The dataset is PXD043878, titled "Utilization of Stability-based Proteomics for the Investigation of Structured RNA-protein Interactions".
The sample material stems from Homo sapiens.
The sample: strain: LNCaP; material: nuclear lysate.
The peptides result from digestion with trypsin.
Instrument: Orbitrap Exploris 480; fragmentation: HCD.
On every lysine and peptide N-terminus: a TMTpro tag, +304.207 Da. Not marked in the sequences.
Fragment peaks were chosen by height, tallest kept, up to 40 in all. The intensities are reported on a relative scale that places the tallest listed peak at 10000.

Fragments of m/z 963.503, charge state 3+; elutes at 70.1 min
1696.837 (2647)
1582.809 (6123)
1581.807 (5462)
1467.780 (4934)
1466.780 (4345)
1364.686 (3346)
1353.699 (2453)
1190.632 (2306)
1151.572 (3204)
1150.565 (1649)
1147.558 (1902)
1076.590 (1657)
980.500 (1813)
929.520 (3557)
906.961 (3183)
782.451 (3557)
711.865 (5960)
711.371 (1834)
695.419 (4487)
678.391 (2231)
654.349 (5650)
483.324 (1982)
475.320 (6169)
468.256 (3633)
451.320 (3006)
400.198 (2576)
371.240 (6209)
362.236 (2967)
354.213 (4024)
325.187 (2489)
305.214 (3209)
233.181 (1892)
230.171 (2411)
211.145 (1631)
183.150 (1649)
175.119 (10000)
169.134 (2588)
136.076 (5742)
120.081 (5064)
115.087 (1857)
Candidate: GLPYRATEN[+0.9840]DIYNFFSPLNPVR
Assignment confidence: very strong
Modified residues: deamidation on N9; Formula: C127[13C]7H199N31[15N]2O38; Theoretical neutral mass: 2887.4829 Da; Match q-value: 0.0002; Taxon: Homo sapiens; Residues whose order the peaks leave open: P3-E8, P17-N19, P20-V21
Ion assignments:
m/z 120.081: immonium F
m/z 136.076: immonium Y
m/z 175.119: y1
m/z 183.150: int LP-CO
m/z 211.145: int LP
m/z 305.214: tag ion
m/z 325.187: int PLN
m/z 354.213: y3-NH3
m/z 362.236: b1
m/z 371.240: y3
m/z 468.256: y4-NH3
m/z 475.320: b2
m/z 654.349: b9^2+
m/z 678.391: y6-NH3
m/z 695.419: y6
m/z 711.865: b10^2+
m/z 782.451: y7
m/z 906.961: b13^2+
m/z 929.520: y8
m/z 980.500: b14^2+
m/z 1076.590: y9
m/z 1190.632: y10
m/z 1353.699: y11
m/z 1466.780: y12
m/z 1467.780: y12 isotope
m/z 1581.807: y13
m/z 1582.809: y13 isotope
m/z 1696.837: y14